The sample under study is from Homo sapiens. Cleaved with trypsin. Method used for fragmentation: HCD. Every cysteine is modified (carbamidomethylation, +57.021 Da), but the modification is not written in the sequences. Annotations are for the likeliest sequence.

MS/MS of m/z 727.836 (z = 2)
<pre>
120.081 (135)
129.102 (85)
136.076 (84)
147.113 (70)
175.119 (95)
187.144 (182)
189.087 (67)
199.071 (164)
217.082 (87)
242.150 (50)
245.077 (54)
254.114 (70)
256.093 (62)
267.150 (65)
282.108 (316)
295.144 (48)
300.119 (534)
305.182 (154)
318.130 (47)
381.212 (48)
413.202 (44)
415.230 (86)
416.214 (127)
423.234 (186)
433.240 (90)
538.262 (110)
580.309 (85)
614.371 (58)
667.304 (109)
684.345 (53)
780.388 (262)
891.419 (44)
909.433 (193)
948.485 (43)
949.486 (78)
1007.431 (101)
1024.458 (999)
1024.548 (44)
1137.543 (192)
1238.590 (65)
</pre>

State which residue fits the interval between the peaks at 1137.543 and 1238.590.
It works out to 101.047, which fits threonine (T) (residue mass 101.048).

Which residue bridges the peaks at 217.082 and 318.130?
That is a gap of 101.048, so it matches threonine (T) (residue mass 101.048).

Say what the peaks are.
| m/z | ion |
|---|---|
| 175.119 | y1 |
| 423.234 | y3 |
| 538.262 | y4 |
| 667.304 | y5 |
| 780.388 | y6 |
| 909.433 | y7 |
| 1024.458 | y8 |
| 1137.543 | y9 |
| 1238.590 | y10 |
| 217.082 | b2 |
| 318.130 | b3 |
| 891.419 | y7-H2O |
| 1007.431 | y8-NH3 |
| 199.071 | b2-H2O |
| 300.119 | b3-H2O |
| 413.202 | b4-H2O |
| 189.087 | a2 |
| 245.077 | internal-N[+0.9840]E |
| 120.081 | Imm-F |

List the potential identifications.
DTTIN[+0.9840]EIEDTFR
Certainty: 0.99

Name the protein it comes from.
V-type proton ATPase subunit F (ATP6V1F, Q16864), residues 42 to 53.